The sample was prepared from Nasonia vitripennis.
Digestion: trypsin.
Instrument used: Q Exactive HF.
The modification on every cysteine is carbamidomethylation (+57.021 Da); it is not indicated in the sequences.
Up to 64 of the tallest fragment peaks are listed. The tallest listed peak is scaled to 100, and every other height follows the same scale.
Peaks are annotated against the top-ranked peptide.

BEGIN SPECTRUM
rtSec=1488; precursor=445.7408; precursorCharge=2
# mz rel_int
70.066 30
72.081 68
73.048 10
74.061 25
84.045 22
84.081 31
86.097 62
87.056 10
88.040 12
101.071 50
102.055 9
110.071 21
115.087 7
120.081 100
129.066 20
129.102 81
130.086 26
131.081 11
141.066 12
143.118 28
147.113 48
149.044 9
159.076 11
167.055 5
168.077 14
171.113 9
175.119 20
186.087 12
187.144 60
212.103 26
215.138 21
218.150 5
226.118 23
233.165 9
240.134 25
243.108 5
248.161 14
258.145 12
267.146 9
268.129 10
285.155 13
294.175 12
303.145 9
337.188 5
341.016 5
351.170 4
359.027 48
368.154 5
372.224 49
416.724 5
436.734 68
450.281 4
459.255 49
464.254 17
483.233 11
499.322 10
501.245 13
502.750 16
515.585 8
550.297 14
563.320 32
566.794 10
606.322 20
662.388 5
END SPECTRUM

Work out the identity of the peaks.
147.113 is y1 | 372.224 is y3 | 459.255 is y4 | 606.322 is y5 | 186.087 is b2 | 285.155 is b3 | 129.102 is y1-H2O | 130.086 is y1-NH3 | 258.145 is y2-NH3 | 168.077 is b2-H2O | 267.146 is b3-H2O | 268.129 is b3-NH3 | 501.245 is b5-H2O | 101.071 is a1 | 436.734 is precursor-H2O(2+) | 226.118 is int PQ | 70.066 is immonium P | 72.081 is immonium V | 84.045 is immonium Q-NH3 | 84.081 is immonium K-NH3 | 120.081 is immonium F

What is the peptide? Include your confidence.
QGVFSPQK, probability 99%
Apparently also in the isolation window: GTAVVLM(+15.99)GK/2 at m/z 446.25, with 159.076 is b2 | 351.170 is y3 | 464.254 is y4 | 563.320 is y5 | 662.388 is y6